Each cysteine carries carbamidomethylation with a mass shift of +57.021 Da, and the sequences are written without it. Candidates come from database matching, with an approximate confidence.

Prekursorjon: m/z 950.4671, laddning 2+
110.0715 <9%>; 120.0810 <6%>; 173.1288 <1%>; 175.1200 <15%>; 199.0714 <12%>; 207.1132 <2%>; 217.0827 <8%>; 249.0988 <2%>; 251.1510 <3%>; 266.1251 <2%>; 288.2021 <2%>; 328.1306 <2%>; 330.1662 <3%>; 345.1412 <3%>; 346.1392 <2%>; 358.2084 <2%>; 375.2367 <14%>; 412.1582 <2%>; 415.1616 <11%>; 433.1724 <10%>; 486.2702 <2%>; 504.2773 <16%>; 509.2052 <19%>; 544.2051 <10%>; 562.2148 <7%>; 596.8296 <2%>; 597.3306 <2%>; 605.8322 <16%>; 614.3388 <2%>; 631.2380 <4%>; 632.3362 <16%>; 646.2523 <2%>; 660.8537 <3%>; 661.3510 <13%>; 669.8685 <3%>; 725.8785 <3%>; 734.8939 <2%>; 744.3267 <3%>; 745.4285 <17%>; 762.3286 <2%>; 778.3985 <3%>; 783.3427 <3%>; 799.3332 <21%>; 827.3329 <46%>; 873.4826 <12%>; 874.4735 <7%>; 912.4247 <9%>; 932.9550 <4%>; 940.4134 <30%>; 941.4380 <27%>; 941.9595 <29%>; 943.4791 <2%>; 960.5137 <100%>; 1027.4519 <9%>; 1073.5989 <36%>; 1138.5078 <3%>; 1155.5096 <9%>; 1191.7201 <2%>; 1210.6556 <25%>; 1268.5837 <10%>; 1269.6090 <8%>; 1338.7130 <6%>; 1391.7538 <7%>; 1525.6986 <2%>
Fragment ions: 175.1200 [y1 +R]; 288.2021 [y2 +I]; 375.2367 [y3 +S]; 504.2773 [y4 +E]; 632.3362 [y5 +Q]; 745.4285 [y6 +L]; 873.4826 [y7 +Q]; 960.5137 [y8 +S]; 1073.5989 [y9 +I]; 1210.6556 [y10 +H]; 605.8322 [y10^2]; 1338.7130 [y11 +Q]; 669.8685 [y11^2]; 199.0714 [b2 +[Gln->pyro-Glu]-QS]; 346.1392 [b3 +F]; 433.1724 [b4 +S]; 562.2148 [b5 +E]; 827.3329 [b7 +QH]; 940.4134 [b8 +I]; 1027.4519 [b9 +S]; 1155.5096 [b10 +Q]; 1268.5837 [b11 +L]; 1525.6986 [b13 +QE]; 358.2084 [y3-17]; 486.2702 [y4-18]; 943.4791 [y8-17]; 596.8296 [y10-18^2]; 660.8537 [y11-18^2]; 661.3510 [y11-17^2]; 725.8785 [y12-17^2]; 328.1306 [b3-18]; 415.1616 [b4-18]; 544.2051 [b5-18]; 799.3332 [a7]; 912.4247 [a8]; 941.9595 [p-17^2]; 217.0827 [int. SE]; 251.1510 [int. HI]; 266.1251 [int. QH]; 330.1662 [int. ESI]; 345.1412 [int. SEQ]; 110.0715 [imm(H)]; 120.0810 [imm(F)]; 597.3306 [y10-18^2 iso1]
Ranking:
1. [Gln->pyro-Glu]-QSFSEQHISQLQESIR [0.99]
Modified residues: cyclisation to pyroglutamate on the N-terminus; Molecular formula: C81H126N24O29; Share of listed intensity explained: 84%; Bonds covered: 14 of 15; Source protein: SRSF protein kinase 1 (SRPK1, Q96SB4); Position in protein: 435-450; Measured neutral mass: 1898.920 Da; Order not fixed by the main ion series: Q1-S2

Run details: The sample was obtained from Homo sapiens. MS/MS fragmentation: HCD.